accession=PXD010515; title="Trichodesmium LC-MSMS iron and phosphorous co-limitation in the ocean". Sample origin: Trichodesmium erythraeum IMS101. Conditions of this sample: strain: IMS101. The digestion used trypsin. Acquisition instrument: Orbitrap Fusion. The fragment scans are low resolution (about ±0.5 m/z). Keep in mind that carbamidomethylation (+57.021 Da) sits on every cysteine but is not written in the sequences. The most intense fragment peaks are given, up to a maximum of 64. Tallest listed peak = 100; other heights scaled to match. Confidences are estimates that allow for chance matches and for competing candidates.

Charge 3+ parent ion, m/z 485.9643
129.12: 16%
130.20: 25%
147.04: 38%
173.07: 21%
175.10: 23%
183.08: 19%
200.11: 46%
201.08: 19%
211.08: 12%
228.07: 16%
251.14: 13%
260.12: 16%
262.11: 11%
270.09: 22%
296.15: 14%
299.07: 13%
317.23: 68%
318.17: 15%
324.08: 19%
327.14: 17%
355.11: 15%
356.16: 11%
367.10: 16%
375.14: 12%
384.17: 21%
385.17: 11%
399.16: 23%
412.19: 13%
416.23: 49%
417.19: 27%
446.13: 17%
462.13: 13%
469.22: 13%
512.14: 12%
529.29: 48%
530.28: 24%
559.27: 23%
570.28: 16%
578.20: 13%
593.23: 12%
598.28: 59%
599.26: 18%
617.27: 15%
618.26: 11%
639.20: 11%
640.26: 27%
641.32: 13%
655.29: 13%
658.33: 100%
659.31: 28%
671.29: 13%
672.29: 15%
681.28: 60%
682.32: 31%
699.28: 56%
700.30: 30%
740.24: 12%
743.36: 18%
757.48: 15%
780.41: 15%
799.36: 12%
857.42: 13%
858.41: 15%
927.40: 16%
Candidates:
1. SVKTIESIPGAIIK, near certain, 99%
PTMs: none
Explained intensity: 29%
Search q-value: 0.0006
From protein: Putative 8-amino-7-oxononanoate synthase (bioF, Q119K2)
Position in protein: 24-37
Measured neutral mass: 1454.871 Da
Residues the ladder does not order: S1-T4, S7-I8, G10-I12
Peak assignments: 147.04 -> y1; 251.14 -> y5++; 260.12 -> y2; 399.16 -> b4-NH3; 416.23 -> b4; 529.29 -> b5; 598.28 -> y6; 599.26 -> y6 iso1; 655.29 -> b13++; 658.33 -> b6; 659.31 -> b6 iso1; 858.41 -> b8